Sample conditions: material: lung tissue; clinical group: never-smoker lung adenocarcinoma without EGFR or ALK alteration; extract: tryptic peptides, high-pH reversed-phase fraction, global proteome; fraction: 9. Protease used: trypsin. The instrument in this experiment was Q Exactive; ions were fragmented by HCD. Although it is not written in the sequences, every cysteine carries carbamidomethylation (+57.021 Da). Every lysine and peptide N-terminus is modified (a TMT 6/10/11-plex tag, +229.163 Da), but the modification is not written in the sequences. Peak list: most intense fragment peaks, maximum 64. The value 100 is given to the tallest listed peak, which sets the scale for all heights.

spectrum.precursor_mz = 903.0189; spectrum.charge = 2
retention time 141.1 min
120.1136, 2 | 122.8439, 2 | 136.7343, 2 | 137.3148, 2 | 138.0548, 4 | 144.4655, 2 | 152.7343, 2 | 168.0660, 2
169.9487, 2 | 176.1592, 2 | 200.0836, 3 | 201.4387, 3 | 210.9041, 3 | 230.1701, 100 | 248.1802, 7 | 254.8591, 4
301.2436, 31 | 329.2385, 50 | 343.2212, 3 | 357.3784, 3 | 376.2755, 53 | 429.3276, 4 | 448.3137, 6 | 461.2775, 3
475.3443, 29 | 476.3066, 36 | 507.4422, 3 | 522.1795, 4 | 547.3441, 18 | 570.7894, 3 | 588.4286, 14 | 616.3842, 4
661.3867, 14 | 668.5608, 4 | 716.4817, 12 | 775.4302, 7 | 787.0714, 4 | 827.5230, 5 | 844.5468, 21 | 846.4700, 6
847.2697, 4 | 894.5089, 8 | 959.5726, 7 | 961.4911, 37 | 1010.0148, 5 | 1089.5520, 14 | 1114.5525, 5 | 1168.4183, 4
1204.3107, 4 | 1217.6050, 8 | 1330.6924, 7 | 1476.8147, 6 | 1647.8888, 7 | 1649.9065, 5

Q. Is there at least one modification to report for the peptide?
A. No.

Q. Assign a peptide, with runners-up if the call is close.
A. VFANNADQQLVK
P(correct): 0.99

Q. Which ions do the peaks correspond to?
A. tag ion 230.1701, y1+ 376.2755, b1+ 329.2385, b7+ 961.4911, b2+ 476.3066, a1+ 301.2436, y2+ 475.3443, y5+ 844.5468, b3+ 547.3441, b4+ 661.3867, b8+ 1089.5520, y3+ 588.4286, y4+ 716.4817, p-NH3++ 894.5089, b9+ 1217.6050, b5+ 775.4302, y6+ 959.5726, b10+ 1330.6924, a2+ 448.3137, b6+ 846.4700, y5-NH3+ 827.5230

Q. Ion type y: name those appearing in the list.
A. y1, y2, y3, y4, y5 and y6.

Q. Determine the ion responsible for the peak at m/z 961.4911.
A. The peak at m/z 961.4911 belongs to b7+, i.e. the first 7 residues (VFANNAD), charge 1+.

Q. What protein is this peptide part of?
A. PCI domain-containing protein 2 (PCID2, Q5JVF3), residues 117 to 128.

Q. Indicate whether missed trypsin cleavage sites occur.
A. Missed sites: 0.